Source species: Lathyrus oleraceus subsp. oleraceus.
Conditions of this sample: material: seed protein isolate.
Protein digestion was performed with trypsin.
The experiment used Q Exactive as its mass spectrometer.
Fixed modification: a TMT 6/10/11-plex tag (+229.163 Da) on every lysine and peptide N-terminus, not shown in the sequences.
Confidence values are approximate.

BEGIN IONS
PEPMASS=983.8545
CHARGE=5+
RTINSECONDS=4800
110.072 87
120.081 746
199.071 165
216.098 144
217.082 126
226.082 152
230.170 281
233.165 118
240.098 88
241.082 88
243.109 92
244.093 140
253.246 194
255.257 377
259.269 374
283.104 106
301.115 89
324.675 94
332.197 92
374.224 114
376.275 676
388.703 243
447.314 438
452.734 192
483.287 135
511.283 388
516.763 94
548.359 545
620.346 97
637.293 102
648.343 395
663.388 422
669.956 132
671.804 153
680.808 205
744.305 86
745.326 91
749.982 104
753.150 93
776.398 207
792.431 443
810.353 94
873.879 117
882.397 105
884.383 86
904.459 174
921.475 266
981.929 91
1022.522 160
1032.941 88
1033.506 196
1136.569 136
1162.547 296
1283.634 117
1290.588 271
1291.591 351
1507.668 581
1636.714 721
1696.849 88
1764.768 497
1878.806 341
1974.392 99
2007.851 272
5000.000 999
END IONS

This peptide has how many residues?
The peptide is 40 residues long.

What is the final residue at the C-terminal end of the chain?
K = lysine.

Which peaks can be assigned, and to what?
mz,ion
110.07,imm. H
120.08,imm. F
199.07,ES-H2O internal
216.10,NT internal
217.08,ES internal
226.08,NE-H2O internal
230.17,cleaved tag
243.11,QN internal
244.09,NE internal
283.10,NEG-H2O internal
301.12,NEG internal
324.68,b4++
332.20,y4++
374.22,b2
376.28,y1
388.70,b5++
447.31,y2
452.73,b6++
483.29,a3
511.28,b3
548.36,y3
620.35,a4
637.29,b9-H2O++
648.34,b4
663.39,y4
669.96,b15+++
680.81,b10-H2O++
745.33,b11-H2O++
776.40,b5
792.43,y5
873.88,b13-H2O++
904.46,b6
921.48,y6
1022.52,y7
1032.94,b16++
1033.51,b7
1136.57,y8
1162.55,b8
1283.63,y9
1291.59,b9
1507.67,b11
1636.71,b12
1696.85,y13
1764.77,b13
1878.81,b14
2007.85,b15

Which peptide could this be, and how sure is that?
SGHHQQEEESEEQNEGNSVLSGFSSEFLAQTFNTEEDTAK
How sure: 0.99

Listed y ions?
y1, y2, y3, y4, y5, y6, y7, y8, y9 and y13.

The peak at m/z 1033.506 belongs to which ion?
What appears at m/z 1033.506 is b7, namely the first 7 residues (SGHHQQE), charge 1+.